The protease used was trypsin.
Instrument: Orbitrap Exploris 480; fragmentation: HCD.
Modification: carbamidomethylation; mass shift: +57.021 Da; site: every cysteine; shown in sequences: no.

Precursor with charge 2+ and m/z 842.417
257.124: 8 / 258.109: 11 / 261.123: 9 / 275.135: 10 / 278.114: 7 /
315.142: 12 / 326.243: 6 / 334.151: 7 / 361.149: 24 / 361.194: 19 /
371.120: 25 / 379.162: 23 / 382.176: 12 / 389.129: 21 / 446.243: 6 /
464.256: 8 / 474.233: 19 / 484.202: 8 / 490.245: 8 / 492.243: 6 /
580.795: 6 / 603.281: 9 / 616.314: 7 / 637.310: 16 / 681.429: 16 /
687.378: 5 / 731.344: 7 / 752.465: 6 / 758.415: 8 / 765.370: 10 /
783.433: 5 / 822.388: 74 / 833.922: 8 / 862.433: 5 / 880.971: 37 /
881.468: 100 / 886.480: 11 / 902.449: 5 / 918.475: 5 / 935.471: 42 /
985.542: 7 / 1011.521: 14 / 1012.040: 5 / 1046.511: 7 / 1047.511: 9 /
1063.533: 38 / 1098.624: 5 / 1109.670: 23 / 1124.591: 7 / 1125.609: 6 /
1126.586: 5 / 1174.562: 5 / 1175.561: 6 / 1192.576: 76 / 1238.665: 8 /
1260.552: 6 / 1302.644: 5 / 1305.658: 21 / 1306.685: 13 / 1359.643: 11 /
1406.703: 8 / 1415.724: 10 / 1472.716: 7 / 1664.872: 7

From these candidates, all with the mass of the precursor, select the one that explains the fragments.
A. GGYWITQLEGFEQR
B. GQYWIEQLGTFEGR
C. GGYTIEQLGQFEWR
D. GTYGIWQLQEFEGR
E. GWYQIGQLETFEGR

Which one? C, GGYTIEQLGQFEWR. Ion matches (b and y): 2 for A, 0 for B, 15 for C, 5 for D and 1 for E.

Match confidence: good, 90%
Annotation:
1192.58,y(9)+
822.39,y(6)+
935.47,y(7)+
1063.53,y(8)+
361.15,b(4)-H2O+
379.16,b(4)+
1305.66,y(10)+
361.19,y(2)+
474.23,b(5)-H2O+
637.31,y(4)+
258.11,internal-EQ
765.37,y(5)+
603.28,b(6)-H2O+
1047.51,b(10)+
1406.70,y(11)+
490.25,y(3)+
1046.51,y(8)-NH3+
731.34,b(7)-H2O+
278.11,b(3)+
1175.56,y(9)-NH3+
492.24,b(5)+
446.24,internal-LGQF
1174.56,y(9)-H2O+
862.43,b(8)+